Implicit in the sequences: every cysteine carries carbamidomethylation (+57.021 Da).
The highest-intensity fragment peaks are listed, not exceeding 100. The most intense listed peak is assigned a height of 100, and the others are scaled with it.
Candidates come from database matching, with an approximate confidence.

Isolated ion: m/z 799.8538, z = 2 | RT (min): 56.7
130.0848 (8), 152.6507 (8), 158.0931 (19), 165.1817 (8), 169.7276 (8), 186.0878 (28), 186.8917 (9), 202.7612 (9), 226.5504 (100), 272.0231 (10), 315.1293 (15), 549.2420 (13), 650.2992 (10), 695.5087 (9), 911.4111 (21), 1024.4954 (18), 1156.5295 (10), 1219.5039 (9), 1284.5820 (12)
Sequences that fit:
1. NAEEMLNFTSGEEK | highly likely
Modifications: none
Bonds covered: 5 of 13
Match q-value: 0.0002
From protein: CCT-theta (FOMPIDRAFT_1143744, S8FW55)
Location: 261-274
Order taken from the database: N1-A2, E4-M5, N7-F8, T9-K14
Ion assignments:
ion	m/z
y1-NH3	130.0848
a2	158.0931
b2	186.0878
b3	315.1293
y6	650.2992
y8	911.4111
y9	1024.4954
y11	1284.5820

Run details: The sample under study is from Fomitopsis pinicola. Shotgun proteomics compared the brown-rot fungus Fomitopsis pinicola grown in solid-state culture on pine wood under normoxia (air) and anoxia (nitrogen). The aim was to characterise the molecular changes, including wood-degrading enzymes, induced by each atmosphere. The protease used was trypsin. Which instrument? Orbitrap Exploris 480.